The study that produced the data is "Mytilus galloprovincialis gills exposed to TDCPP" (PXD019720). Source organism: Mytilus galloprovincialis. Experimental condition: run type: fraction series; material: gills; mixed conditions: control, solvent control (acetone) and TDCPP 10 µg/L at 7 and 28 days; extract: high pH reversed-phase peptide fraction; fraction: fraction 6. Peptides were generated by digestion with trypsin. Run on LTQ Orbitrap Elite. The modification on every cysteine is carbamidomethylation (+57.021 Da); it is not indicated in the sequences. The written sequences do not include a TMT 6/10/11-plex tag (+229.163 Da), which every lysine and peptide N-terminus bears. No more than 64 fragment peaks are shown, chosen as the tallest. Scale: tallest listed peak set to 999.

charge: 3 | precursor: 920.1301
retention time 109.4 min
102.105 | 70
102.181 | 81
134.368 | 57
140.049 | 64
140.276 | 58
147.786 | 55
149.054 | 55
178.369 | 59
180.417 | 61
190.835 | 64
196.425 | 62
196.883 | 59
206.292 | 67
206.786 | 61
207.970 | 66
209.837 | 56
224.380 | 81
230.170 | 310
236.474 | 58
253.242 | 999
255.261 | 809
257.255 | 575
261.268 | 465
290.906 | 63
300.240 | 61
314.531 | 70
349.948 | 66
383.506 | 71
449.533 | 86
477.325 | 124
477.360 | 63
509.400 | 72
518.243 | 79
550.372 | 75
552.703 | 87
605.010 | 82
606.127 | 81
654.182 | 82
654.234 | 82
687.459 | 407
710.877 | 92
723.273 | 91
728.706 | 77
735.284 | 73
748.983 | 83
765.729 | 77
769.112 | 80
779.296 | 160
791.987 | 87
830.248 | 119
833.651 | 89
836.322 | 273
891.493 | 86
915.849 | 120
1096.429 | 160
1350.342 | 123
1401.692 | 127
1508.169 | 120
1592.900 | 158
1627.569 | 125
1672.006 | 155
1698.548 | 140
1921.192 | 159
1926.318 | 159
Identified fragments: y2 at 477.33, y4 at 687.46, b5 at 779.30, b6 at 836.32, b8 at 1096.43, tag ion at 230.17
Candidate: CDGGCGPYANLCCKPITK
Posterior probability: 90%
Mods: only the fixed ones | Formula: C108[13C]12H195N28[15N]3O34S4 | Calculated mass: 2757.3679 Da | Precursor mass error: +0.2 ppm | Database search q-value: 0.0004 | From protein: Fibrillin 1 (MGAL_10B036187, A0A8B6GUZ8) | Location: 1320-1337 | Neutral mass: 2757.368 Da | Residues whose order the peaks leave open: C1-C5, P7-Y8, A9-K14, P15-I16, T17-K18